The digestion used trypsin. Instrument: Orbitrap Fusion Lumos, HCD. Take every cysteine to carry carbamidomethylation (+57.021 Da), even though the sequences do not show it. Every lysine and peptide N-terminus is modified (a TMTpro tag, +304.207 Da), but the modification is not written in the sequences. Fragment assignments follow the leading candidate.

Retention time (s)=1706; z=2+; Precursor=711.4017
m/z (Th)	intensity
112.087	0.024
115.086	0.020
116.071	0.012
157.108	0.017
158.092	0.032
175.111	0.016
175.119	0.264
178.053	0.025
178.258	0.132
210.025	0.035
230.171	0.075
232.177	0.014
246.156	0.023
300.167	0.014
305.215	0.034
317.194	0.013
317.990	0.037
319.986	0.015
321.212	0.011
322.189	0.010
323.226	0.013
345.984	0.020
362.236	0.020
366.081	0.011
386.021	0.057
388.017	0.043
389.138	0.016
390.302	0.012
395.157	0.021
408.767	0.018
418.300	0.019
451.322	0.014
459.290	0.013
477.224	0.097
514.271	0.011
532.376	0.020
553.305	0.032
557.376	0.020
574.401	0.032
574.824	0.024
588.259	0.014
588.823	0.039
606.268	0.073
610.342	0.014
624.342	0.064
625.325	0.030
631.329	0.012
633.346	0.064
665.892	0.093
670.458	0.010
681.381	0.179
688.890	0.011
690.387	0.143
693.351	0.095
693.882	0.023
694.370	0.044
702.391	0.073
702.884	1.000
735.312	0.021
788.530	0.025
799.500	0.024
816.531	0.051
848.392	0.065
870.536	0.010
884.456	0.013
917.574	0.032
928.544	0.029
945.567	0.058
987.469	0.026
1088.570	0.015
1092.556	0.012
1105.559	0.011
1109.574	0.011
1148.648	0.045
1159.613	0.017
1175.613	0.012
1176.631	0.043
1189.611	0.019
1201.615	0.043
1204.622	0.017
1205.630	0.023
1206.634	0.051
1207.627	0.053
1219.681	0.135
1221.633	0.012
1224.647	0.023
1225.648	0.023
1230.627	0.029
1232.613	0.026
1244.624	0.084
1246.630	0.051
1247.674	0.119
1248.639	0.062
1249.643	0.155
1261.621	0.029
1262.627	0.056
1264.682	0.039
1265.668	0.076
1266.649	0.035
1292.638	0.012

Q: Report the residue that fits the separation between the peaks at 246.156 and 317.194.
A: The residue mass of alanine (A) is 71.037, which matches the gap of 71.038.

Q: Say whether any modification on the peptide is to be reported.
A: Nope.

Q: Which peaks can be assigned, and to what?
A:
y(1) +R 175.12
y(2) +A 246.16
y(3) +A 317.19
y(4) +C 477.22
y(5) +E 606.27
y(6) +E 735.31
y(7) +I 848.39
b(1) +L 418.30
b(2) +R 574.40
b(4) +IE 816.53
b(4)++ 408.77
b(5) +E 945.57
b(6)++ +C 553.31
b(7) +A 1176.63
b(7)++ 588.82
b(8) +A 1247.67
b(8)++ 624.34
y(1)-H2O 157.11
y(1)-NH3 158.09
y(3)-NH3 300.17
y(5)-H2O 588.26
y(8)-NH3 987.47
b(2)-NH3 557.38
b(3)-NH3 670.46
b(4)-NH3 799.50
b(5)-NH3 928.54
b(6)-NH3 1088.57
b(7)-NH3 1159.61
a(1) 390.30
a(4) 788.53
a(5) 917.57
a(7) 1148.65
a(8) 1219.68
precursor-H2O++ 702.39
precursor-NH3++ 702.88
R-NH3 immonium 112.09
cleaved tag 305.22

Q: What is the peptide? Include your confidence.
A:
  LRIEECAAR (fairly high, 90%)

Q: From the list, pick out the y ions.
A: y1, y2, y3, y4, y5, y6 and y7.

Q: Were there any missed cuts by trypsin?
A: The enzyme failed to cut after R2, giving a count of 1.

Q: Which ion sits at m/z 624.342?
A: At m/z 624.342 the ion is b(8)++, which denotes the first 8 residues (LRIEECAA), charge 2+.